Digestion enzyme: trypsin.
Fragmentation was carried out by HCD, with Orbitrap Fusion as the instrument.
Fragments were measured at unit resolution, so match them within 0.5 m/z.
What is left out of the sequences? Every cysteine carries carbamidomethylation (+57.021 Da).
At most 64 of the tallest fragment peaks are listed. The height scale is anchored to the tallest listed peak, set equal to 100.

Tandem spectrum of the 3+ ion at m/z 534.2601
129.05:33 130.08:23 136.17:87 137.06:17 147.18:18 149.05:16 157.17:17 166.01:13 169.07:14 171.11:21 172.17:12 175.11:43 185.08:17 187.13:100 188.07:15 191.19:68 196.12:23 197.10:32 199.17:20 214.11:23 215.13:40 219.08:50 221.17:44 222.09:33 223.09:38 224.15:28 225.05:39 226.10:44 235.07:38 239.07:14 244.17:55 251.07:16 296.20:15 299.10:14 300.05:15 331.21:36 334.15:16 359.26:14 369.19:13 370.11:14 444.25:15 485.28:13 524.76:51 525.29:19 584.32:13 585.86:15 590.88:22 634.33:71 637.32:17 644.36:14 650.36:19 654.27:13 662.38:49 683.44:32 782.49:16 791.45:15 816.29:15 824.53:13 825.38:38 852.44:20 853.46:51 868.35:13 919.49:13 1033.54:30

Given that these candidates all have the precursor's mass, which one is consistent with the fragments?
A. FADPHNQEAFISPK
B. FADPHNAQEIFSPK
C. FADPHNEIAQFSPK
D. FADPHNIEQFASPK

Answer: A
Count the b and y ions that match: 16 for A, 12 for B, 10 for C and 10 for D.

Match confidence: 99%
Explained peaks: 129.05 is y1-H2O, 147.18 is y1, 191.19 is a2, 219.08 is b2, 226.10 is y2-H2O, 244.17 is y2, 296.20 is y5++, 331.21 is y3, 334.15 is b3, 444.25 is y4, 585.86 is y10++, 634.33 is y11++, 644.36 is y6-H2O, 654.27 is a6, 662.38 is y6, 791.45 is y7, 919.49 is y8, 1033.54 is y9